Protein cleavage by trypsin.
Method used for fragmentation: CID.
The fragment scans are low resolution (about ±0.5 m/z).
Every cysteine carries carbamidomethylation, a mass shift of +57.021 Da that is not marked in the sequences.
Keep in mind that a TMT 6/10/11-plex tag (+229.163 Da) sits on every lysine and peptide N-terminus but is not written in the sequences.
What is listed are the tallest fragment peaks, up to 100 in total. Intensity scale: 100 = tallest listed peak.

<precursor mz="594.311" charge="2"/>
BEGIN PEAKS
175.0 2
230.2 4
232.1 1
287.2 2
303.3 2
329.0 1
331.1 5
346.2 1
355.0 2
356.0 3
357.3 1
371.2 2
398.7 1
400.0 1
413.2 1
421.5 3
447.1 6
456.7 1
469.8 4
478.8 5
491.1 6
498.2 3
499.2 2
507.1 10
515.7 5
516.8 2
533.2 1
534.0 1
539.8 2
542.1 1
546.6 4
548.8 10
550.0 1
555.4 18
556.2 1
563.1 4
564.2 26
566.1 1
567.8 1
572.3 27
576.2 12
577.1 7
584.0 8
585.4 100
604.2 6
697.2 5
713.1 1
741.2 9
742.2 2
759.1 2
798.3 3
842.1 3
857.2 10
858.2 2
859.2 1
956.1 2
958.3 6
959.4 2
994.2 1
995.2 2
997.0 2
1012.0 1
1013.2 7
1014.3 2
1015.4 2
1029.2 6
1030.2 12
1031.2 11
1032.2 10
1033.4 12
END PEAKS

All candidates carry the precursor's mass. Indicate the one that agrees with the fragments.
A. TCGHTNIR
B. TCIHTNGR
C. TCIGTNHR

Answer: B

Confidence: confident
Peaks accounted for: 331.1 (b1) | 447.1 (y4) | 491.1 (b2) | 507.1 (b7++) | 576.2 (a3) | 584.0 (y5) | 585.4 (precursor-H2O++) | 604.2 (b3) | 697.2 (y6) | 741.2 (b4) | 742.2 (b4 iso1) | 842.1 (b5) | 857.2 (y7) | 858.2 (y7 iso1) | 1013.2 (b7) | 1014.3 (b7 iso1)